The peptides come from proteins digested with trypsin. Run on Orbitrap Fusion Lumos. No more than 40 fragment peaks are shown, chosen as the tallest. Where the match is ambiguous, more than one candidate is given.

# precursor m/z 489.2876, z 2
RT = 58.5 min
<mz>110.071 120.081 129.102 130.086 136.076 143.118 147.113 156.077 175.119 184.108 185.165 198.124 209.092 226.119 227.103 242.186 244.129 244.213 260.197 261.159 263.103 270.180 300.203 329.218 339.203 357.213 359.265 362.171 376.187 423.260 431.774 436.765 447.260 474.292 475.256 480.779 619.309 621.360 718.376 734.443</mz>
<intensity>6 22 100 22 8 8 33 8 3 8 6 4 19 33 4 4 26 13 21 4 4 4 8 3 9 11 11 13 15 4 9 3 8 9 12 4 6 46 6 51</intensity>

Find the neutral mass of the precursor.
976.561 Da, obtained as 2 × (m/z − 1.00728).

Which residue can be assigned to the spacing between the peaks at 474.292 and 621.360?
The distance between the peaks is 147.068, which fits the residue mass of phenylalanine (F), 147.068.

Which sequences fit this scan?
{"DKIFDVLK": "99%"}

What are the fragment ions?
120.081 immonium F, 129.102 y1-H2O, 130.086 y1-NH3, 147.113 y1, 226.119 b2-H2O, 227.103 b2-NH3, 242.186 y2-H2O, 244.129 b2, 260.197 y2, 261.159 int. IF, 263.103 int. FD, 329.218 a3, 339.203 b3-H2O, 357.213 b3, 359.265 y3, 362.171 int. FDV, 376.187 int. IFD, 423.260 y7-NH3^2, 431.774 y7^2, 474.292 y4, 475.256 int. IFDV, 480.779 precursor-NH3^2, 619.309 b5, 621.360 y5, 718.376 b6, 734.443 y6